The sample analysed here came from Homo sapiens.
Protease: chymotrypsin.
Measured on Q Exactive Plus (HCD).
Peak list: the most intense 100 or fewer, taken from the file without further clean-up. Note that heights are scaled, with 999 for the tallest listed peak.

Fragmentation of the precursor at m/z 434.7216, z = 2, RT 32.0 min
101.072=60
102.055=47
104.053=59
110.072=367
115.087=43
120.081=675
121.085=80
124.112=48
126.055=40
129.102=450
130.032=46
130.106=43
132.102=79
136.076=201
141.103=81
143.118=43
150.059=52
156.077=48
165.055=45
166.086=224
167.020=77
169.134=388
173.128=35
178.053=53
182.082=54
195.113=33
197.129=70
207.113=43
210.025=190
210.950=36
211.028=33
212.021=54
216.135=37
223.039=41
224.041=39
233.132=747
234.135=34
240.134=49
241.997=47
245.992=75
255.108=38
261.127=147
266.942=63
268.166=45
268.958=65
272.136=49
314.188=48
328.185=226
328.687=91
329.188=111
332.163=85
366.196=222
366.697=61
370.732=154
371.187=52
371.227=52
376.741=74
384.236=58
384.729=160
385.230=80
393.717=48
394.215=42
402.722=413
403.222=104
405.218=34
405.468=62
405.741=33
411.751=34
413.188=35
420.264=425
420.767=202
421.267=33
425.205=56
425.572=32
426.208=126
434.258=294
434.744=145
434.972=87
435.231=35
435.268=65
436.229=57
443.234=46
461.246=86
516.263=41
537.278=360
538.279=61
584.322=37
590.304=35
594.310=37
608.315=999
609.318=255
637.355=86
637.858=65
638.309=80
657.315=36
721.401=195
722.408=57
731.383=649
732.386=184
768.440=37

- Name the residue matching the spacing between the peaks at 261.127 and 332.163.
  Measured gap 71.036 versus residue mass 71.037: a match to alanine (A).

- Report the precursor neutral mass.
  Take the m/z, subtract 1.00728, multiply what remains by 2, and you get 867.429 Da.

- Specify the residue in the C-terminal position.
  F, phenylalanine.

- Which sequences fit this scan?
  M(ox)LATRNF (98%)

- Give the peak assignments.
  104.053 (immonium M); 120.081 (immonium F); 121.085 (immonium F M+1); 166.086 (y1+); 197.129 (b2-CH4SO+); 233.132 (a2+); 234.135 (a2+ M+1); 261.127 (b2+); 268.166 (b3-CH4SO+); 332.163 (b3+); 402.722 (precursor-CH4SO++); 403.222 (precursor-CH4SO++ M+1); 426.208 (precursor-NH3++); 443.234 (internal-ATRN); 537.278 (y4+); 538.279 (y4+ M+1); 590.304 (y5-H2O+); 608.315 (y5+); 609.318 (y5+ M+1); 721.401 (y6+); 722.408 (y6+ M+1)

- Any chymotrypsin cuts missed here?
  No cut occurred after L2, so the count is 1.